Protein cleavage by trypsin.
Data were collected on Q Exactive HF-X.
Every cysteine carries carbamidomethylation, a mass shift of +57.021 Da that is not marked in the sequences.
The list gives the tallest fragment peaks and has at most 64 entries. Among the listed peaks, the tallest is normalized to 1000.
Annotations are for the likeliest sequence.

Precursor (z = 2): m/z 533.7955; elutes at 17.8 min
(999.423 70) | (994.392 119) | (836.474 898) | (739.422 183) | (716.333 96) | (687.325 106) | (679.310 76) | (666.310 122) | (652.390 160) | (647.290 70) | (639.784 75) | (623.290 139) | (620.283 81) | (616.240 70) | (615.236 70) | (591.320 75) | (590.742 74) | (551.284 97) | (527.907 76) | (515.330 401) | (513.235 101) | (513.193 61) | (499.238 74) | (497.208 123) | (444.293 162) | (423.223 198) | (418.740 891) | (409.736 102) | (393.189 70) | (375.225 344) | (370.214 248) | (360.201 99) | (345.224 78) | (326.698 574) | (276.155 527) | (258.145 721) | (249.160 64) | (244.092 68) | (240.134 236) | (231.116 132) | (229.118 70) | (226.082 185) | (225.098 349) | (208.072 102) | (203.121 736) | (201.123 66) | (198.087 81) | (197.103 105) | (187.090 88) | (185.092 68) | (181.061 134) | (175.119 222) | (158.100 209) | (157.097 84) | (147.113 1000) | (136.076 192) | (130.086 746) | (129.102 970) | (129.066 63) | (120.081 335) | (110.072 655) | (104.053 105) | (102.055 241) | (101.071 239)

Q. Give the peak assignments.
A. 104.053 (immonium M), 110.072 (immonium H), 175.119 (y_1), 203.121 (a_2), 231.116 (b_2), 326.698 (y_6 2+), 345.224 (y_3), 370.214 (y_7 2+), 393.189 (internal-PSHA), 409.736 (y_8-H2O 2+), 418.740 (y_8 2+), 444.293 (y_4), 515.330 (y_5), 652.390 (y_6), 739.422 (y_7), 836.474 (y_8)

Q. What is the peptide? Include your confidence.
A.
#1 MVPSHAVVAR, confident

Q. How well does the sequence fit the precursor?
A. theoretical_mz=533.7949; error=+1.0 ppm.